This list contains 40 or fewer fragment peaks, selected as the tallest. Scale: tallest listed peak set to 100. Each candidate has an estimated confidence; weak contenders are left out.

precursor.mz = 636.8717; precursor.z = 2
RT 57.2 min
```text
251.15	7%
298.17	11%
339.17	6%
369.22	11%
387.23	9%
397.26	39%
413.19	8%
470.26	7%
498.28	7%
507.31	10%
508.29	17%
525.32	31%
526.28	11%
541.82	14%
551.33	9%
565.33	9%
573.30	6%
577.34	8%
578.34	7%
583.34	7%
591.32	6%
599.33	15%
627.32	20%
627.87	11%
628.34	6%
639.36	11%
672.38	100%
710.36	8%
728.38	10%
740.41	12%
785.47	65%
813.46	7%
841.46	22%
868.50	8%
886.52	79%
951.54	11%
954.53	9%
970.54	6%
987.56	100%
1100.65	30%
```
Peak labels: 397.26: y3 +HLK | 525.32: y4 +Q | 672.38: y5 +F | 785.47: y6 +I | 886.52: y7 +T | 987.56: y8 +T | 1100.65: y9 +L | 387.23: b4 | 508.29: y4-NH3 | 868.50: y7-H2O | 970.54: y8-NH3 | 541.82: y9-H2O^2+ | 577.34: y10-H2O^2+ | 369.22: b4-H2O | 470.26: b5-H2O | 583.34: b6-H2O | 627.87: parent-H2O^2+ | 251.15: int(HL) | 413.19: int(FQH)
Sequence: TALTTIFQHLK (0.99)
Monoisotopic mass: 1271.7238 Da | Error: +4.0 ppm | Bonds covered: 7 of 10 | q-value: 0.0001 | Observed mass: 1271.729 Da

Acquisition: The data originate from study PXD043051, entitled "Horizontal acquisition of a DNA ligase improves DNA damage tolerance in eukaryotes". The material is from Adineta vaga. Recorded for this sample: material: whole animal soluble protein extract. Digestion enzyme: trypsin. MS instrument: timsTOF Pro.